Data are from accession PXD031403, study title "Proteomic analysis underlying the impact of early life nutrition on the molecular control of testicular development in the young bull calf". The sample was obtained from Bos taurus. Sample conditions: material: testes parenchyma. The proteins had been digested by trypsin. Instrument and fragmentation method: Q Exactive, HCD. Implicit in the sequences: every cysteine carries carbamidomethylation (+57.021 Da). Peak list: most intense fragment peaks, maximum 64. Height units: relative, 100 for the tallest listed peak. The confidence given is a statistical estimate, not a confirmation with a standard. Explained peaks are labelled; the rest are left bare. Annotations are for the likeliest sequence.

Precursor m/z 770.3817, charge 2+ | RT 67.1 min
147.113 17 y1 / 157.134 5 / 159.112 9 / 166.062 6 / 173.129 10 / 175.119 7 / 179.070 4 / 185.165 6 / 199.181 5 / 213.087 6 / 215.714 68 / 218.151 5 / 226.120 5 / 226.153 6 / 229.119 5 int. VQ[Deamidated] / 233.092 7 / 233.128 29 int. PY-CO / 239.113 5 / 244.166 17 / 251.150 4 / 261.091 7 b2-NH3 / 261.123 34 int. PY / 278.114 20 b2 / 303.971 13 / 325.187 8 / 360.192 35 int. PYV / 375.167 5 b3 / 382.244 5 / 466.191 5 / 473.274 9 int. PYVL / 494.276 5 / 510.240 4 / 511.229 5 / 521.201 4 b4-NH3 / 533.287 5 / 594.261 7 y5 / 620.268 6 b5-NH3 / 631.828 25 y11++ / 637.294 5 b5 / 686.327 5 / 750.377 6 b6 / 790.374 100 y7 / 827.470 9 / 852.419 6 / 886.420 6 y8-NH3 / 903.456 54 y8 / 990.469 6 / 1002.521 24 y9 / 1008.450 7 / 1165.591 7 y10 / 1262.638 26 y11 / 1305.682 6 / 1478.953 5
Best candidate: YNPYVLPVQ[Deamidated]CTGK - 0.70; else none of these - 0.30
Neutral mass: 1538.749 Da